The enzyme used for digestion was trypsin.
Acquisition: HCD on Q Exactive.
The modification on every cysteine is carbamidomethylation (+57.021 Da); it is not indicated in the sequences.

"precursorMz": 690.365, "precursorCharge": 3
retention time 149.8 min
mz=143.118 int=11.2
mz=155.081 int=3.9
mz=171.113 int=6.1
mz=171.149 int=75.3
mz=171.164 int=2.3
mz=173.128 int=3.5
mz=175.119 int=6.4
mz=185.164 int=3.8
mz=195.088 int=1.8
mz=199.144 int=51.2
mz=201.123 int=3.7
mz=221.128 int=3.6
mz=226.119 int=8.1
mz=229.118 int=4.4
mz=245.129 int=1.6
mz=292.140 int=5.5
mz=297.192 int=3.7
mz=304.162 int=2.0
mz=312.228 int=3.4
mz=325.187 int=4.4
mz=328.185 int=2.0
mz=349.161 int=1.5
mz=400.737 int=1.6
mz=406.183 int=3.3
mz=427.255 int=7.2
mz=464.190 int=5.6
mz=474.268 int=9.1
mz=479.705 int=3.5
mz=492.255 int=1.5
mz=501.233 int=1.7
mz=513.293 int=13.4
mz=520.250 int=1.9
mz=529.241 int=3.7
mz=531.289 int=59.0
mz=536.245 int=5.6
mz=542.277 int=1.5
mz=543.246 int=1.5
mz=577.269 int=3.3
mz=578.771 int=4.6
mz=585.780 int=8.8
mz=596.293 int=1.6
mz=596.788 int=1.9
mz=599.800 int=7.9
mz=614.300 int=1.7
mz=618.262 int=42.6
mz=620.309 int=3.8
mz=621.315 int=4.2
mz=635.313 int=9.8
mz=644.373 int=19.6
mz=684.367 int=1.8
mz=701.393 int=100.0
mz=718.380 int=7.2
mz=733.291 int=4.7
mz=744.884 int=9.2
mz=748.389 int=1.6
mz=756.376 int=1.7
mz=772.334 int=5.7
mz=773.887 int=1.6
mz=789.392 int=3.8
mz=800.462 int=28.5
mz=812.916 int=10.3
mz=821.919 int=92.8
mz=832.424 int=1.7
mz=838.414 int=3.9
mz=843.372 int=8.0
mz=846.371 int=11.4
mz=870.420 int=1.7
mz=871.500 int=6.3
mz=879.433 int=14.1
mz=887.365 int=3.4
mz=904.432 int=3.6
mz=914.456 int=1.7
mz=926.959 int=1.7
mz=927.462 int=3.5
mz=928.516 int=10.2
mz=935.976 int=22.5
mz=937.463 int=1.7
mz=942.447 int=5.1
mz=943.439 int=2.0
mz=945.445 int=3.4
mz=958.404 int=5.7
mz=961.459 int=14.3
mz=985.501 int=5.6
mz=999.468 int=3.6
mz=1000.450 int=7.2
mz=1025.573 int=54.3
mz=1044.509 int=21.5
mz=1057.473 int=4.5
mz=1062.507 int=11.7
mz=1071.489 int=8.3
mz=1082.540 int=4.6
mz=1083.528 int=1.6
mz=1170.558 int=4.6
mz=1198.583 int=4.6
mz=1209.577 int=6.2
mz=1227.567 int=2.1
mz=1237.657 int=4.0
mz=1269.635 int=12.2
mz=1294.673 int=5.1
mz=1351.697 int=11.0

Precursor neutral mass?
Evaluating 3 × (m/z − 1.00728) gives 2068.073 Da.

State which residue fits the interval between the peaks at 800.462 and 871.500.
Measured gap 71.038 versus residue mass 71.037: a match to alanine (A).

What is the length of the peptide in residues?
22 residues.

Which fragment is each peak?
m/z 304.162: y2 +RE
m/z 474.268: y4 +GL
m/z 531.289: y5 +G
m/z 644.373: y6 +I
m/z 701.393: y7 +G
m/z 800.462: y8 +V
m/z 400.737: y8++
m/z 871.500: y9 +A
m/z 928.516: y10 +G
m/z 1025.573: y11 +P
m/z 513.293: y11++
m/z 1237.657: y13 +PD
m/z 1294.673: y14 +G
m/z 1351.697: y15 +G
m/z 744.884: y16++ +H
m/z 821.919: y18++ +PG
m/z 879.433: y19++ +D
m/z 935.976: y20++ +I
m/z 985.501: y21++ +V
m/z 199.144: b2 +VV
m/z 312.228: b3 +I
m/z 427.255: b4 +D
m/z 832.424: b9
m/z 1044.509: b11 +PD
m/z 1198.583: b13 +PG
m/z 599.800: b13++
m/z 635.313: b14++ +A
m/z 812.916: y18-H2O++
m/z 870.420: y19-H2O++
m/z 927.462: y20-NH3++
m/z 171.149: a2
m/z 684.367: p-H2O+++
m/z 143.118: int. AV-CO
m/z 155.081: int. PG
m/z 171.113: int. AV
m/z 195.088: int. GH
m/z 201.123: int. ID-CO
m/z 226.119: int. PGA
m/z 229.118: int. ID
m/z 292.140: int. PGH
m/z 325.187: int. PGAV
m/z 328.185: int. VID
m/z 349.161: int. PGHG
m/z 406.183: int. PGHGG

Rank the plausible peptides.
VVIDPGHGGPDPGAVGIGGLRE
Confidence in the match: 99%
Also possible: -

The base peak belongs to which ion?
The peak at m/z 701.393 comes from y7, that is, the last 7 residues (GIGGLRE), charge 1+.